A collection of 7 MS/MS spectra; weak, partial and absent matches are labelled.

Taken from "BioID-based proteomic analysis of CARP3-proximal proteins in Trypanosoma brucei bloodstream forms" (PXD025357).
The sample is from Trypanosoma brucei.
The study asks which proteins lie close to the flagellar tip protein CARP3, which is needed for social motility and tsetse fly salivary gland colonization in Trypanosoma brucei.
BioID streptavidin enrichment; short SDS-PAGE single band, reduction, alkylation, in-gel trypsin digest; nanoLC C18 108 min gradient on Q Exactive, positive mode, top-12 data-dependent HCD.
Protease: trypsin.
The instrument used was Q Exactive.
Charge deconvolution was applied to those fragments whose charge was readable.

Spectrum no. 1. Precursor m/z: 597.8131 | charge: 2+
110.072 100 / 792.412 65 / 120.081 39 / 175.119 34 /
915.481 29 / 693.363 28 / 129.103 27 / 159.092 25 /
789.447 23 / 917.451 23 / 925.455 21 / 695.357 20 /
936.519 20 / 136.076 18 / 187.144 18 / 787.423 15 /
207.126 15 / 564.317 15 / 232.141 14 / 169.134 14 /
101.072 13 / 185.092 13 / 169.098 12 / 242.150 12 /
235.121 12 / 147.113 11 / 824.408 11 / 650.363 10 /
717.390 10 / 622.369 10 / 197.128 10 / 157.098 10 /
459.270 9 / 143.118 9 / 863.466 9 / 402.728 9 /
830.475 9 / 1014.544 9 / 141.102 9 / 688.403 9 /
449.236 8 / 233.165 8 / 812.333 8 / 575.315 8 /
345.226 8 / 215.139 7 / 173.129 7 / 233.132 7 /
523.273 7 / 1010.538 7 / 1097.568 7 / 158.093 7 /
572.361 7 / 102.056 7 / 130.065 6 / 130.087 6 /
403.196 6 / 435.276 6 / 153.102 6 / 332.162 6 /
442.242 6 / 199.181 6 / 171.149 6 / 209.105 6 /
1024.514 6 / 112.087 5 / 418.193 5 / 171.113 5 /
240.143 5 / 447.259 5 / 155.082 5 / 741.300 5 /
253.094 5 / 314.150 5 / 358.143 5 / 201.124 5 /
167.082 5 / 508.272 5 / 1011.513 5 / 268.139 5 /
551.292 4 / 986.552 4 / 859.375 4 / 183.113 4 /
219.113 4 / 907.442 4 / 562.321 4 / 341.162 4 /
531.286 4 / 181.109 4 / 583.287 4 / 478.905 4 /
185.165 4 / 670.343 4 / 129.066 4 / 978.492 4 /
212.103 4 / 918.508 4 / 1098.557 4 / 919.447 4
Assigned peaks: [(120.081, "imm F"), (693.363, "y6"), (129.103, "y1-H2O"), (101.072, "imm Q"), (185.092, "b2"), (147.113, "y1"), (157.098, "a2"), (863.466, "y8"), (449.236, "y4"), (1010.538, "y9"), (1097.568, "y10"), (130.087, "y1-NH3"), (403.196, "b4"), (332.162, "b3"), (314.150, "b3-H2O"), (167.082, "b2-H2O"), (562.321, "y5")]
Peptide candidates:
1) PSFAVMLSSQK (prob. 0.98)
Backbone bonds with an ion: 8 of 10
Protein's organism: Trypanosoma brucei
Peptide ends: one end was not made by the enzyme

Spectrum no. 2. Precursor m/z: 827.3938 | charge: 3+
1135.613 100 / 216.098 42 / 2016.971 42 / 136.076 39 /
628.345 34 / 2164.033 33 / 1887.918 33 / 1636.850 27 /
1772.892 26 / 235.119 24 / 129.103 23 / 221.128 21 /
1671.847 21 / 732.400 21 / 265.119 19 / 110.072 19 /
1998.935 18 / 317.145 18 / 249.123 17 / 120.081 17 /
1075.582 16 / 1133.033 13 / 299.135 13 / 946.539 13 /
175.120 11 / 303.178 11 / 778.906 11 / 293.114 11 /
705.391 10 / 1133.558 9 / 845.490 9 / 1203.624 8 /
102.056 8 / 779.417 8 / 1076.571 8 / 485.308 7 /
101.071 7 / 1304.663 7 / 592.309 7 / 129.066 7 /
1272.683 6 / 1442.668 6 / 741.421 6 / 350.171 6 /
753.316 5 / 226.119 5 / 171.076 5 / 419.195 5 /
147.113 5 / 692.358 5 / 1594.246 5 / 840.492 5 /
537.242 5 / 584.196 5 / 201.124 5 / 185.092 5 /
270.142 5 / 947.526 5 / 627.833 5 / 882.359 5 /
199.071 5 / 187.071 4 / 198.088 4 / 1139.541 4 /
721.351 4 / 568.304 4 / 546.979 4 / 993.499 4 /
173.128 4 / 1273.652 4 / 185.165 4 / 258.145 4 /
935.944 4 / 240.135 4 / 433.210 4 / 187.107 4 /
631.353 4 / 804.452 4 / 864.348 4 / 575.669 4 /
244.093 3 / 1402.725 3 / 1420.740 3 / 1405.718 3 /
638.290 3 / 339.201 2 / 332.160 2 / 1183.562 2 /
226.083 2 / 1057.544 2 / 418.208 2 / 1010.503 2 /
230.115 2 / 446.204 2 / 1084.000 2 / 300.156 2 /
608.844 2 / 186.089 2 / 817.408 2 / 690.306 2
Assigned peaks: [(1135.613, "y10"), (216.098, "b2"), (2016.971, "y18"), (2164.033, "y19"), (1887.918, "y17"), (1772.892, "y16"), (235.119, "int. HP"), (221.128, "int. TF-CO"), (1671.847, "y15"), (110.072, "imm H"), (1998.935, "y18-H2O"), (317.145, "b3"), (249.123, "int. TF"), (120.081, "imm F"), (1133.033, "y20^2+"), (299.135, "b3-H2O"), (175.120, "y1"), (303.178, "y2"), (778.906, "y14^2+"), (705.391, "y6"), (102.056, "imm E"), (101.071, "imm Q"), (592.309, "y5"), (1272.683, "y11"), (185.092, "int. PS"), (627.833, "y11-H2O^2+"), (199.071, "b2-NH3"), (198.088, "b2-H2O"), (568.304, "y10^2+"), (935.944, "b17-H2O^2+"), (804.452, "y7"), (332.160, "int. PSF"), (230.115, "int. TQ"), (446.204, "b4-H2O")]
Peptide candidates:
1) TNTFEDTN(+0.98)GNLHPSFVLTSTQR (prob. 0.90)
2) TNTFEDTNGN(+0.98)LHPSFVLTSTQR (prob. 0.05)
Too few site-determining ions to place the modification firmly.
Backbone bonds with an ion: 14 of 21
Protein's organism: Trypanosoma brucei

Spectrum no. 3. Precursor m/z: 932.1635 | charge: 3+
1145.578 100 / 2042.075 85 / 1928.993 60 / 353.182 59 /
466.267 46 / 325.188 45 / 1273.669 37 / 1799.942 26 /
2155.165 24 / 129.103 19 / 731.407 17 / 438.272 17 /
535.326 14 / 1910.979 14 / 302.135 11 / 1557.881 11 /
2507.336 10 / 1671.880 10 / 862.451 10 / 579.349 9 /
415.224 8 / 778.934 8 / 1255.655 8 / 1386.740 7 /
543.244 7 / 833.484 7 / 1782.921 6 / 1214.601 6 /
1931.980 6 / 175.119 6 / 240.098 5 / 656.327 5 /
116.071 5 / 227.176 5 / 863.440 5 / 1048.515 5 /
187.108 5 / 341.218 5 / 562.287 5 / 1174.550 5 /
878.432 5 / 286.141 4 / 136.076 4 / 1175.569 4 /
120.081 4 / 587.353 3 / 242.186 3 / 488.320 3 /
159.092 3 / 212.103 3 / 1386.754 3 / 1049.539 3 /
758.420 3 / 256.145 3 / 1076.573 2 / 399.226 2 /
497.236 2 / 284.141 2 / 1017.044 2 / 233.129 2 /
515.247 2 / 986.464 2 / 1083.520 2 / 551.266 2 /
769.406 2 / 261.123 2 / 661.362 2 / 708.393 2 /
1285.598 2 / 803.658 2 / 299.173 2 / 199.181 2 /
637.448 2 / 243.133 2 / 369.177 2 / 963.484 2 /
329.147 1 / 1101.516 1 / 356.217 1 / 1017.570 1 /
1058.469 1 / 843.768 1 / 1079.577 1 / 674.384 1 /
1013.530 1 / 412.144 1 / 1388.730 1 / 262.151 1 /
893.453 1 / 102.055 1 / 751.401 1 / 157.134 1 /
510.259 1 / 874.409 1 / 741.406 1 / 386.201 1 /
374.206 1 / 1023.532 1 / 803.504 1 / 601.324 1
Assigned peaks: [(129.103, "y1-H2O"), (438.272, "y4"), (535.326, "y5"), (833.484, "y8"), (341.218, "y3"), (1174.550, "b10"), (136.076, "imm Y"), (159.092, "imm W"), (102.055, "imm E"), (874.409, "b7")]
Peptide candidates:
1) IGM(+15.99)ELWQTAQPYLVQ(+0.98)ALGLQPPPPK as its M+2 isotope (prob. 0.25)
2) IGM(+15.99)ELWQTAQPYLVQALGLQPPPPK as its M+3 isotope (prob. 0.10)
The 1 Da shift has two readings: isotope or deamidation.

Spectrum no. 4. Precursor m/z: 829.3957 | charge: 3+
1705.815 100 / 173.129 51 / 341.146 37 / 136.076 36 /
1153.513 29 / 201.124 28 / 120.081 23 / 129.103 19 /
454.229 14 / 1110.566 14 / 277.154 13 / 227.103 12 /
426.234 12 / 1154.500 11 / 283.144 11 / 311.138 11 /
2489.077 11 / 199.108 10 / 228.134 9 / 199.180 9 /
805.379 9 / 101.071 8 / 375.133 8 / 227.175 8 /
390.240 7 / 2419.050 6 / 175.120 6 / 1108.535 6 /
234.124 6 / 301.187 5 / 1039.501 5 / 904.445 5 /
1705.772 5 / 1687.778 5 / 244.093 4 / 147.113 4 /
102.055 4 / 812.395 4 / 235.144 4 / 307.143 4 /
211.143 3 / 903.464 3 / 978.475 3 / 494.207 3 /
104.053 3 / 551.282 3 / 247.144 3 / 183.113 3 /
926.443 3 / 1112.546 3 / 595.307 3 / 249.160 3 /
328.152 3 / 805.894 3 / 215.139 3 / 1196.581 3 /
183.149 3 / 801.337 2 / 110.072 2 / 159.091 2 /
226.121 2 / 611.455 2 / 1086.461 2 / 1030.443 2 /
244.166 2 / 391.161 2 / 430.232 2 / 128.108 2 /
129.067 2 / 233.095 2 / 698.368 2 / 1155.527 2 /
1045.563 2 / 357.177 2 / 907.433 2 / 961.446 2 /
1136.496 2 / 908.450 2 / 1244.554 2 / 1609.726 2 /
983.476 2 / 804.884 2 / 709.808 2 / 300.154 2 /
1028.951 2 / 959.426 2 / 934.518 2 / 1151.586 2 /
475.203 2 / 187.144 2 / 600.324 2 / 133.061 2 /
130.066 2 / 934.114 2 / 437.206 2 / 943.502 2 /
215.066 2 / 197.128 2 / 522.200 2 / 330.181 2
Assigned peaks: no ion series assigned
Peptide candidates: unassigned

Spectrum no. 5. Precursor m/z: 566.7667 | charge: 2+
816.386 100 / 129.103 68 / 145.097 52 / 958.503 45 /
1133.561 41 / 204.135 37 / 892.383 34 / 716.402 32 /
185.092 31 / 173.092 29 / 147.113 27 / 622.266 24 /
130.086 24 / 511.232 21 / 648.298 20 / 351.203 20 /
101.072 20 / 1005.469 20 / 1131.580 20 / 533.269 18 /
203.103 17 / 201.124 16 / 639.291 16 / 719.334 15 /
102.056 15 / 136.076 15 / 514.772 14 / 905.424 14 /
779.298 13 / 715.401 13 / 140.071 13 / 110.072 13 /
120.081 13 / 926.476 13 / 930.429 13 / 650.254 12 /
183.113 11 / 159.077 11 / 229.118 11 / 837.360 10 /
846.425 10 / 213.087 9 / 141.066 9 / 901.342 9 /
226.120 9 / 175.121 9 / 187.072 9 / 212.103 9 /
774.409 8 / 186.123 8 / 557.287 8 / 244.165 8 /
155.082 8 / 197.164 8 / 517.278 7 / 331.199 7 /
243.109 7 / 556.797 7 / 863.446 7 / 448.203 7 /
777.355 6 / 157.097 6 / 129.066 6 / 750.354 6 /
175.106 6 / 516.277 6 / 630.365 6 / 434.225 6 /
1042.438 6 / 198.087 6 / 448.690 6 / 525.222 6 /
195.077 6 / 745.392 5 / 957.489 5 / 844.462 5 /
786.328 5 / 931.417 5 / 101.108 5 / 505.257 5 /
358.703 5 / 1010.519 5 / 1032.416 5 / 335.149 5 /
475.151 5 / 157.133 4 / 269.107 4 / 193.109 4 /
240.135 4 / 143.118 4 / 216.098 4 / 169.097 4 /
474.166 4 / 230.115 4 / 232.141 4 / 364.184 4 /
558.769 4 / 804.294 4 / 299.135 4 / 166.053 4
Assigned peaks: [(816.386, "y8"), (185.092, "b2-H2O"), (648.298, "y6"), (533.269, "y5"), (203.103, "b2"), (719.334, "y7"), (930.429, "y9"), (175.121, "y1"), (175.106, "a2"), (232.141, "y2"), (299.135, "b3-H2O")]
Peptide candidates:
1) TTNPADSS(+27.99)VGR (prob. 0.45)
2) TTNPADS(+27.99)SVGR (prob. 0.45)
Too few site-determining ions to place the modification firmly.
Protein's organism: Trypanosoma brucei

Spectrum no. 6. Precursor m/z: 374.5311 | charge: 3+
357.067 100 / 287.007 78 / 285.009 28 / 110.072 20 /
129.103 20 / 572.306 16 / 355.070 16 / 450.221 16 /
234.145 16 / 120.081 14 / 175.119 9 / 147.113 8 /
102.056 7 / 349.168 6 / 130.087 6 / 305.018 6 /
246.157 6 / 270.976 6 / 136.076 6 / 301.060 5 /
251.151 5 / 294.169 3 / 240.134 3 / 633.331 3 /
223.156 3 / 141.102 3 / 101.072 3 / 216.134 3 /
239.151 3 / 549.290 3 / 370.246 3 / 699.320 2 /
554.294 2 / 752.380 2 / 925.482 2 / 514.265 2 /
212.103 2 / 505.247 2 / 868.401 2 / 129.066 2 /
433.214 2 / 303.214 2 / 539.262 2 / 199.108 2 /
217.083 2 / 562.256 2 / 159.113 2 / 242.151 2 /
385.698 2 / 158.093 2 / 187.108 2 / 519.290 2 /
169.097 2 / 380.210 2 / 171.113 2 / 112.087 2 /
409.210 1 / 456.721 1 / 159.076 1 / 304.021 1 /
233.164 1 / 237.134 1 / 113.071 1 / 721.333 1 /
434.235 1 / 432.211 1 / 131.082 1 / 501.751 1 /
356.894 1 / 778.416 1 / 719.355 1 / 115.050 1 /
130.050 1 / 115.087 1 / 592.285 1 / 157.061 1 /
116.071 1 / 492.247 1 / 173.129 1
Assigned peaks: [(129.103, "y1-H2O"), (572.306, "b5"), (450.221, "y4"), (234.145, "y2"), (147.113, "y1"), (130.087, "y1-NH3"), (240.134, "b2-NH3"), (101.072, "imm Q"), (216.134, "y2-H2O"), (239.151, "b2-H2O"), (549.290, "y5"), (370.246, "b3"), (554.294, "b5-H2O"), (432.211, "y4-H2O")]
Peptide candidates:
1) KQLSDVTDSK as its M+1 isotope (prob. 0.90)
Backbone bonds with an ion: 5 of 9
Protein's organism: Trypanosoma brucei

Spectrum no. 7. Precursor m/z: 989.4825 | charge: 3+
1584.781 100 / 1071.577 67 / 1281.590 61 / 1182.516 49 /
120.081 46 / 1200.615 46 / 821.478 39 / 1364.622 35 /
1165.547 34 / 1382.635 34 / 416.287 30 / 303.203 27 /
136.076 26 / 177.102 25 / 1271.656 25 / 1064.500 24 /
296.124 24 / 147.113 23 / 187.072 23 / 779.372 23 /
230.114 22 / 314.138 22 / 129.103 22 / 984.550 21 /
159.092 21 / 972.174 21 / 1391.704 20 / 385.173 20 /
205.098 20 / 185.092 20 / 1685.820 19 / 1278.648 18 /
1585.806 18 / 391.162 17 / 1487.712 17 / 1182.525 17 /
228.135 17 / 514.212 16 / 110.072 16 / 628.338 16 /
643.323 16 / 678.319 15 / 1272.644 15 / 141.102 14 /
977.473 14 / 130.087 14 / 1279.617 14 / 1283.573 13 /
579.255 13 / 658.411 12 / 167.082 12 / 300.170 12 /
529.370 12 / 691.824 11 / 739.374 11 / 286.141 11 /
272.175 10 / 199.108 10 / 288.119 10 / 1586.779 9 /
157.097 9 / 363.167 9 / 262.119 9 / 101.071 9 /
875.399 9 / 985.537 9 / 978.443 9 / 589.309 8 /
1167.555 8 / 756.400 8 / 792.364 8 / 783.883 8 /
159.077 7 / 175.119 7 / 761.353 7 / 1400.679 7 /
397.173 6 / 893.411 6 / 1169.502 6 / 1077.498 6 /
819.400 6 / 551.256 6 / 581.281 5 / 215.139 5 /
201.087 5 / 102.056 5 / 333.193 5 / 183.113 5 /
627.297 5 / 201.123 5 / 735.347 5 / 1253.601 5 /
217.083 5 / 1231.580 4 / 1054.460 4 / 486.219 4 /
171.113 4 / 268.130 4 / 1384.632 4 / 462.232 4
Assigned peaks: [(1584.781, "y14"), (1071.577, "y9"), (1281.590, "b13"), (1182.516, "b12"), (120.081, "imm F"), (1200.615, "y10"), (821.478, "y7"), (1364.622, "b14-H2O"), (1382.635, "b14"), (416.287, "y4"), (303.203, "y3"), (136.076, "imm Y"), (177.102, "a2"), (1271.656, "y11"), (296.124, "int. PSE-H2O"), (147.113, "y1"), (187.072, "int. GE"), (314.138, "int. PSE"), (129.103, "y1-H2O"), (984.550, "y8"), (385.173, "int. PSEA"), (205.098, "b2"), (185.092, "int. PS"), (1685.820, "y15"), (391.162, "b4"), (1487.712, "y13"), (228.135, "int. GAV"), (514.212, "int. PSEAE"), (110.072, "imm H"), (130.087, "y1-NH3"), (1279.617, "y24-H2O^2+"), (579.255, "int. PTHDGA"), (658.411, "y6"), (167.082, "int. PS-H2O"), (529.370, "y5"), (691.824, "b14^2+"), (286.141, "int. GEV"), (199.108, "int. PT"), (288.119, "int. SEA"), (157.097, "int. GV"), (363.167, "a4"), (262.119, "b3"), (875.399, "b18-NH3^2+"), (783.883, "y14-H2O^2+"), (159.077, "int. GE-CO"), (1400.679, "y12"), (201.087, "int. EA"), (102.056, "imm E"), (183.113, "int. VT-H2O"), (201.123, "int. VT"), (217.083, "int. SE"), (1054.460, "b10"), (171.113, "int. AV"), (268.130, "int. GEV-H2O")]
Peptide candidates:
1) GFGEVNPTHDGAVTPSEAESYYEILGVK (prob. 0.90)
Backbone bonds with an ion: 19 of 27